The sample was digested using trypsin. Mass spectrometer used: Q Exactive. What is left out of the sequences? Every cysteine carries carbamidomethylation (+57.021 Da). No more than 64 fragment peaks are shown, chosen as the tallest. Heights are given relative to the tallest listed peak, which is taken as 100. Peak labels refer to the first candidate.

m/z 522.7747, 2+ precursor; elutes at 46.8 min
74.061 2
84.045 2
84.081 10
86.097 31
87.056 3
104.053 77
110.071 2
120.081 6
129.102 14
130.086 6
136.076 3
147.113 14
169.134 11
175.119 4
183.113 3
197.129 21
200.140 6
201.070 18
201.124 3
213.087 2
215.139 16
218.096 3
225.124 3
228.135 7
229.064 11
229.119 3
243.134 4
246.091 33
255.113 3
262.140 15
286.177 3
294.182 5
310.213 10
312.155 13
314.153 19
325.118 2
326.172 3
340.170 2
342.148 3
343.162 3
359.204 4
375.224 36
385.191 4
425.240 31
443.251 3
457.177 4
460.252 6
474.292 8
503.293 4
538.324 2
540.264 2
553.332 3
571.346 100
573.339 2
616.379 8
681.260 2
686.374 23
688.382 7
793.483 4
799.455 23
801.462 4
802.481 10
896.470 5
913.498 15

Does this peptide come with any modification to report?
The answer is no.

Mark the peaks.
y1+ (147.113), y2+ (262.140), y3+ (375.224), y4+ (474.292), y5+ (571.346), y5++ (286.177), y6+ (686.374), y7+ (799.455), y8+ (913.498), b2+ (246.091), y1-H2O+ (129.102), y1-NH3+ (130.086), y5-H2O+ (553.332), y8-NH3+ (896.470), b2-NH3+ (229.064), b3-NH3+ (342.148), b4-NH3+ (457.177), a2+ (218.096), int(PV-CO) (169.134), int(PV) (197.129), int(NL-CO) (200.140), int(LD-CO) (201.124), int(DP) (213.087), int(NL) (228.135), int(LD) (229.119), int(PVL) (310.213), int(DPV) (312.155), int(LDP) (326.172), int(NLD) (343.162), int(LDPV) (425.240), K-NH3 immonium (84.081), L/I immonium (86.097), N immonium (87.056), M immonium (104.053)

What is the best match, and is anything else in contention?
#1 MNLDPVLDK, almost certain

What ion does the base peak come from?
The peak at m/z 571.346 is y5+: the last 5 residues (PVLDK), charge 1+.

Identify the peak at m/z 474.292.
Peak m/z 474.292 -> y4+: the last 4 residues (VLDK), charge 1+.

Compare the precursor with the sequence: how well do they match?
Since the calculated m/z is 522.7733, the error works out to +2.6 ppm.